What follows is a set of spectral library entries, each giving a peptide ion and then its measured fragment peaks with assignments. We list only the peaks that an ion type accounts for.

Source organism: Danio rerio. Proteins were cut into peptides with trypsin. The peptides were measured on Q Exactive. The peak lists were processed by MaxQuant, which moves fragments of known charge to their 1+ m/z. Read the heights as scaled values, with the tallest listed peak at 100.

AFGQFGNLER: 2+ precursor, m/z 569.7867
101.0714 11 immonium Q
102.0554 3 immonium E
120.0809 100 immonium F
158.0918 3 y1-NH3
172.0717 2 int. GN
175.1188 23 y1
177.1017 2 int. FG-CO
186.0871 13 int. GQ
191.1176 83 a2
205.0972 6 int. FG
219.1126 36 b2
276.1335 6 b3
287.1341 2 y2-NH3
304.1609 8 y2
319.1390 2 int. FGN
333.1520 7 int. FGQ
404.1907 2 b4
417.2460 6 y3
452.2224 2 y8-NH3 2+
531.2884 6 y4
588.3087 48 y5
718.3497 2 y6-NH3
735.3766 76 y6
845.4257 8 y7-H2O
846.4089 4 y7-NH3
863.4346 11 y7
903.4301 14 y8-NH3
920.4565 90 y8
1050.4985 2 y9-NH3
How sure: confident